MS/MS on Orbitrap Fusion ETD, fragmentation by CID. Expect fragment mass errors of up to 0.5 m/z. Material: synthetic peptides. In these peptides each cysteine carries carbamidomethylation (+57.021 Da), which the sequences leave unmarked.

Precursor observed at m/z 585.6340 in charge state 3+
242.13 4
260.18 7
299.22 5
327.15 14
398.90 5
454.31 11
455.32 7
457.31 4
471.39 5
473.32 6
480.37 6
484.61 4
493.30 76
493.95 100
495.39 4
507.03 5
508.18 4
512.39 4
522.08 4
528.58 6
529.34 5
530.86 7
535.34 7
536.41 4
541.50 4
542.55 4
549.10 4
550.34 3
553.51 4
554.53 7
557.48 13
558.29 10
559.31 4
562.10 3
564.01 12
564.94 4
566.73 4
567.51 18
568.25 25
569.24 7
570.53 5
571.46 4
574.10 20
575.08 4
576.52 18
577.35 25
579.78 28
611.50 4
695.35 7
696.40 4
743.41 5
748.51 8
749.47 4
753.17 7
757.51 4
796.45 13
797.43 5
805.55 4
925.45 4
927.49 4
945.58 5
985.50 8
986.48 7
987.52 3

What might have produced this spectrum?
LKCLDLSETCFQLK (almost certain)

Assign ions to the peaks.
{"y2": 260.18, "y7-H2O^2+": 454.31, "b8^2+": 480.37, "y4": 535.34, "prec-H2O^3+": 579.78, "y5": 695.35, "b6": 743.41, "b12^2+ or y12-H2O^2+": 748.51, "y12^2+": 757.51, "y6": 796.45, "y6 iso1": 797.43, "y7": 925.45}

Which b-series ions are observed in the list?
b6 and b8.

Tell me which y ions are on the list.
y2, y4, y5, y6, y7 and y12.

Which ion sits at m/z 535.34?
The m/z 535.34 peak is y4, meaning the last 4 residues (FQLK), charge 1+.